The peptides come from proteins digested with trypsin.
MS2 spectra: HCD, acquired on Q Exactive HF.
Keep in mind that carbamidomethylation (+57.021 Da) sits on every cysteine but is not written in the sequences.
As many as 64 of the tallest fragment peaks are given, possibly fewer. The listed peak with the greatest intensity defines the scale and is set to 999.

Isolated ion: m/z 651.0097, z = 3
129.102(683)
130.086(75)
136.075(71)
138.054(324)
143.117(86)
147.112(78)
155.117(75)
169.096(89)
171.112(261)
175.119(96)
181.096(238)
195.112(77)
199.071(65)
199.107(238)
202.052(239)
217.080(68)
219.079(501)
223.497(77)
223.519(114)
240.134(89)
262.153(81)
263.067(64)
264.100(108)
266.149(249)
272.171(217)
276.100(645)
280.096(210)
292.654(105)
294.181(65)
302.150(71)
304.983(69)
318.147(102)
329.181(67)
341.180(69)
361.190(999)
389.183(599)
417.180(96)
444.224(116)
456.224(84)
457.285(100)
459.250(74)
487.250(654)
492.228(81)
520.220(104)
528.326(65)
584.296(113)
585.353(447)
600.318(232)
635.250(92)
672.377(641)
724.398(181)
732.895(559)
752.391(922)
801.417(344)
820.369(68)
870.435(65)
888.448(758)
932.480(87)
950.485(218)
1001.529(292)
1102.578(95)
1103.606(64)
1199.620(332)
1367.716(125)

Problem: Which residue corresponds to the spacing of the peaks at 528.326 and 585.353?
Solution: The gap equals 57.027 and corresponds to glycine (G), which has a residue mass of 57.021.

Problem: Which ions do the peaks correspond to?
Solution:
| m/z | ion |
|---|---|
| 175.119 | y1 |
| 272.171 | y2 |
| 457.285 | y4 |
| 528.326 | y5 |
| 585.353 | y6 |
| 672.377 | y7 |
| 801.417 | y8 |
| 888.448 | y9 |
| 1001.529 | y10 |
| 1102.578 | y11 |
| 1199.620 | y12 |
| 600.318 | y12 2+ |
| 1367.716 | y14 |
| 732.895 | y15 2+ |
| 487.250 | b5 |
| 584.296 | b6 |
| 292.654 | b6 2+ |
| 341.180 | b7 2+ |
| 752.391 | b8 |
| 950.485 | b10 |
| 870.435 | y9-H2O |
| 240.134 | b2-H2O |
| 932.480 | b10-H2O |
| 459.250 | a5 |
| 724.398 | a8 |
| 169.096 | int(AP) |
| 171.112 | int(PT-CO) |
| 181.096 | int(PT-H2O) |
| 195.112 | int(PP) |
| 199.071 | int(ES-H2O) |
| 199.107 | int(PT) |
| 217.080 | int(ES) |
| 266.149 | int(APP) |

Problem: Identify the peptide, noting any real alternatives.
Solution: KESAAPPAPTLSESGAGKPR 0.99